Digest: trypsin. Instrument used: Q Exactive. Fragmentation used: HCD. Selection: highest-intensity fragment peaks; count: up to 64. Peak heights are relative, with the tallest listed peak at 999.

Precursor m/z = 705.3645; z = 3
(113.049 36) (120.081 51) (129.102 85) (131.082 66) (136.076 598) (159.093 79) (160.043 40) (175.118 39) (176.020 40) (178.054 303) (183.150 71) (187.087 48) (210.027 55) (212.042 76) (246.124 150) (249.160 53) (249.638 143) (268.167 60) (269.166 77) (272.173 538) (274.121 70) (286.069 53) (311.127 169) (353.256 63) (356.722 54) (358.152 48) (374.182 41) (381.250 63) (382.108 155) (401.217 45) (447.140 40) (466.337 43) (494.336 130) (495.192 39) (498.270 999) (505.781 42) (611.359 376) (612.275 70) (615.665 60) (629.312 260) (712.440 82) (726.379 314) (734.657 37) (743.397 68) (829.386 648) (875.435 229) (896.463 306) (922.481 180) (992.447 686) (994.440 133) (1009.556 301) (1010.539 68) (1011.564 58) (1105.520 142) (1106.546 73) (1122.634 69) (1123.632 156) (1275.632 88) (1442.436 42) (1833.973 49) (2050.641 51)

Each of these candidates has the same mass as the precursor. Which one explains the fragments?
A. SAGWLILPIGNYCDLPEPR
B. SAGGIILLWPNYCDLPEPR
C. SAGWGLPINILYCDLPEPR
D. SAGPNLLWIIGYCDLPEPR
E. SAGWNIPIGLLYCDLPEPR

It is E, SAGWNIPIGLLYCDLPEPR. Ion matches (b and y): 10 for A, 10 for B, 13 for C, 11 for D and 16 for E.

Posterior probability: 99%
Peak assignments:
a2: 131.082
imm. Y: 136.076
imm. W: 159.093
y1: 175.118
y4^2: 249.638
int. PIG: 268.167
y2: 272.173
int. GWN: 358.152
int. IPIG: 381.250
int. YCD: 382.108
y3: 401.217
int. PIGLL: 494.336
int. LYCD: 495.192
y4: 498.270
y5: 611.359
b6-17: 612.275
b6: 629.312
y6: 726.379
y13^2: 743.397
y7: 829.386
b9: 896.463
y8: 992.447
b10: 1009.556
y9: 1105.520
b11: 1122.634
y11: 1275.632